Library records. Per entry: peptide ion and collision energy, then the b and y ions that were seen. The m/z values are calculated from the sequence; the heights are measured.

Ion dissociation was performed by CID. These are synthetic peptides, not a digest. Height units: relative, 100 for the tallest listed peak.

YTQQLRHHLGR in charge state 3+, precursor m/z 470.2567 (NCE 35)
{173.1159, 1} <y3^2>
{175.1190, 2} <y1>
{232.1404, 2} <y2>
{241.6453, 10} <y4^2>
{265.1183, 6} <b2>
{310.1748, 2} <y5^2>
{345.2245, 8} <y3>
{388.2253, 10} <y6^2>
{393.1768, 1} <b3>
{395.7140, 2} <b6^2>
{444.7674, 12} <y7^2>
{464.2434, 49} <b7^2>
{482.2834, 6} <y4>
{508.7967, 16} <y8^2>
{521.2354, 2} <b4>
{532.7728, 7} <b8^2>
{572.8259, 100} <y9^2>
{589.3149, 3} <b9^2>
{617.8256, 2} <b10^2>
{619.3423, 6} <y5>
{623.3498, 56} <y10^2>
{634.3195, 1} <b5>
{775.4434, 1} <y6>
{790.4206, 1} <b6>
{927.4796, 4} <b7>
{1016.5861, 1} <y8>

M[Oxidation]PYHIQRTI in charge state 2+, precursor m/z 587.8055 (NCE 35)
{233.1496, 3} <y2>
{245.0954, 15} <b2>
{259.1583, 1} <y4^2>
{273.1125, 2} <b4^2>
{384.2298, 50} <y6^2>
{389.2507, 30} <y3>
{408.1588, 31} <b3>
{465.7614, 93} <y7^2>
{471.7343, 29} <b7^2>
{514.2878, 25} <y8^2>
{517.3093, 78} <y4>
{522.2582, 74} <b8^2>
{545.2177, 23} <b4>
{630.3933, 87} <y5>
{658.3018, 20} <b5>
{767.4523, 100} <y6>
{786.3604, 14} <b6>
{930.5156, 22} <y7>
{942.4614, 2} <b7>
{1027.5684, 9} <y8>

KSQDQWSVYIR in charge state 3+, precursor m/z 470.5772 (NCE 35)
{175.1190, 2} <y1>
{216.1343, 2} <b2>
{226.1368, 6} <y3^2>
{275.6710, 11} <y4^2>
{288.2030, 12} <y2>
{294.1428, 5} <b5^2>
{319.1870, 21} <y5^2>
{344.1928, 3} <b3>
{387.1825, 33} <b6^2>
{412.2267, 15} <y6^2>
{430.6985, 49} <b7^2>
{451.2664, 100} <y3>
{459.2198, 21} <b4>
{476.2560, 3} <y7^2>
{480.2327, 13} <b8^2>
{533.7695, 5} <y8^2>
{550.3348, 45} <y4>
{561.7643, 10} <b9^2>
{587.2784, 17} <b5>
{597.7988, 1} <y9^2>
{618.3064, 8} <b10^2>
{637.3668, 44} <y5>
{641.3148, 9} <y10^2>
{773.3577, 14} <b6>
{823.4461, 4} <y6>
{860.3897, 7} <b7>
{959.4581, 3} <b8>
{1122.5215, 1} <b9>

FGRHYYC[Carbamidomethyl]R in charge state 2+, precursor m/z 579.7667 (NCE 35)
{175.1190, 11} <y1>
{205.0972, 2} <b2>
{331.1418, 3} <y4^2>
{331.1639, 3} <b5^2>
{335.1496, 9} <y2>
{361.1983, 40} <b3>
{399.6712, 17} <y5^2>
{412.6956, 9} <b6^2>
{477.7218, 9} <y6^2>
{492.7109, 17} <b7^2>
{498.2129, 38} <y3>
{498.2572, 38} <b4>
{506.2325, 20} <y7^2>
{661.2762, 55} <y4>
{661.3205, 55} <b5>
{798.3351, 100} <y5>
{824.3839, 25} <b6>
{954.4363, 2} <y6>
{984.4145, 17} <b7>
{1011.4578, 4} <y7>

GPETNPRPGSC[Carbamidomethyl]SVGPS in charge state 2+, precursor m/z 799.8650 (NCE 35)
{260.1241, 7} <y3>
{284.1241, 3} <b3>
{359.1925, 2} <y4>
{385.1718, 3} <b4>
{425.2143, 1} <b8^2>
{446.2245, 5} <y5>
{497.2411, 1} <b10^2>
{499.2147, 8} <b5>
{502.2349, 1} <y10^2>
{550.7613, 4} <y11^2>
{577.2564, 1} <b11^2>
{596.2675, 2} <b6>
{606.2552, 3} <y6>
{607.7828, 2} <y12^2>
{620.7724, 1} <b12^2>
{658.3066, 3} <y13^2>
{670.3066, 28} <b13^2>
{693.2872, 2} <y7>
{698.8173, 29} <b14^2>
{722.8279, 2} <y14^2>
{747.3437, 10} <b15^2>
{750.3087, 1} <y8>
{752.3686, 54} <b7>
{771.3543, 4} <y15^2>
{847.3615, 51} <y9>
{849.4213, 2} <b8>
{906.4428, 2} <b9>
{993.4749, 5} <b10>
{1003.4626, 6} <y10>
{1100.5153, 100} <y11>
{1153.5055, 5} <b11>
{1214.5582, 20} <y12>
{1240.5375, 9} <b12>
{1315.6060, 9} <y13>
{1339.6060, 46} <b13>
{1396.6274, 26} <b14>
{1444.6486, 2} <y14>

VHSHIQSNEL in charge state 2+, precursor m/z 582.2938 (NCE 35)
{237.1346, 5} <b2>
{261.1445, 1} <y2>
{324.1666, 1} <b3>
{351.6877, 1} <b6^2>
{375.1874, 1} <y3>
{395.2037, 1} <b7^2>
{420.7141, 1} <y7^2>
{452.2252, 7} <b8^2>
{461.2256, 3} <b4>
{462.2195, 6} <y4>
{464.2302, 1} <y8^2>
{516.7465, 100} <b9^2>
{532.7596, 4} <y9^2>
{574.3096, 22} <b5>
{590.2780, 1} <y5>
{702.3682, 19} <b6>
{703.3621, 7} <y6>
{789.4002, 3} <b7>
{840.4210, 1} <y7>
{903.4431, 5} <b8>
{927.4531, 5} <y8>
{1032.4857, 1} <b9>
{1064.5120, 1} <y9>

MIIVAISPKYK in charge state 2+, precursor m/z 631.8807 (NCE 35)
{245.1318, 31} <b2>
{310.1761, 4} <y2>
{358.2159, 33} <b3>
{368.2236, 1} <y6^2>
{403.7422, 5} <y7^2>
{438.2711, 2} <y3>
{453.2764, 5} <y8^2>
{457.2843, 15} <b4>
{477.2963, 1} <b9^2>
{509.8184, 71} <y9^2>
{528.3214, 30} <b5>
{535.3239, 32} <y4>
{566.3604, 9} <y10^2>
{622.3559, 68} <y5>
{641.4055, 5} <b6>
{728.4375, 9} <b7>
{735.4399, 65} <y6>
{806.4771, 100} <y7>
{825.4903, 1} <b8>
{905.5455, 77} <y8>
{953.5853, 2} <b9>
{1018.6295, 39} <y9>
{1116.6486, 11} <b10>
{1131.7136, 1} <y10>

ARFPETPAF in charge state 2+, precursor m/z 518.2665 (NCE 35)
{166.0863, 13} <y1>
{228.1455, 5} <b2>
{237.1234, 2} <y2>
{301.1583, 1} <b5^2>
{334.1761, 81} <y3>
{351.6821, 1} <b6^2>
{375.2139, 5} <b3>
{400.2085, 11} <b7^2>
{435.7271, 77} <b8^2>
{472.2667, 1} <b4>
{564.2664, 1} <y5>
{601.3093, 10} <b5>
{661.3192, 4} <y6>
{702.3569, 100} <b6>
{799.4097, 1} <b7>
{808.3876, 10} <y7>
{870.4468, 41} <b8>

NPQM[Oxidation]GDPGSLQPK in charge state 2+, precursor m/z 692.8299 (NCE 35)
{212.1030, 1} <b2>
{244.1656, 12} <y2>
{315.1845, 1} <y6^2>
{340.1616, 5} <b3>
{363.7109, 2} <y7^2>
{372.2242, 4} <y3>
{421.2243, 1} <y8^2>
{485.3082, 3} <y4>
{487.1969, 6} <b4>
{523.2527, 1} <y10^2>
{544.2184, 1} <b5>
{572.3402, 3} <y5>
{587.2820, 25} <y11^2>
{629.3617, 2} <y6>
{635.8085, 70} <y12^2>
{659.2454, 39} <b6>
{726.4145, 100} <y7>
{756.2981, 1} <b7>
{813.3196, 3} <b8>
{841.4414, 5} <y8>
{898.4629, 25} <y9>
{900.3516, 2} <b9>
{1013.4357, 5} <b10>
{1045.4983, 21} <y10>
{1141.4943, 15} <b11>
{1173.5569, 3} <y11>
{1238.5470, 1} <b12>
{1270.6096, 1} <y12>

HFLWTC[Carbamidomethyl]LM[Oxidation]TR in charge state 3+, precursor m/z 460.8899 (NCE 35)
{143.0709, 1} <b2^2>
{175.1190, 5} <y1>
{212.1047, 3} <y3^2>
{268.6467, 13} <y4^2>
{276.1666, 25} <y2>
{285.1346, 7} <b2>
{292.6526, 9} <b4^2>
{343.1765, 45} <b5^2>
{348.6620, 58} <y5^2>
{398.2187, 6} <b3>
{399.1859, 42} <y6^2>
{423.1918, 86} <b6^2>
{423.2020, 86} <y3>
{479.7338, 23} <b7^2>
{492.2255, 6} <y7^2>
{536.2861, 100} <y4>
{548.7675, 2} <y8^2>
{553.2515, 29} <b8^2>
{584.2980, 33} <b4>
{603.7754, 4} <b9^2>
{622.3018, 3} <y9^2>
{685.3456, 26} <b5>
{696.3168, 52} <y5>
{797.3644, 5} <y6>
{845.3763, 15} <b6>
{958.4604, 2} <b7>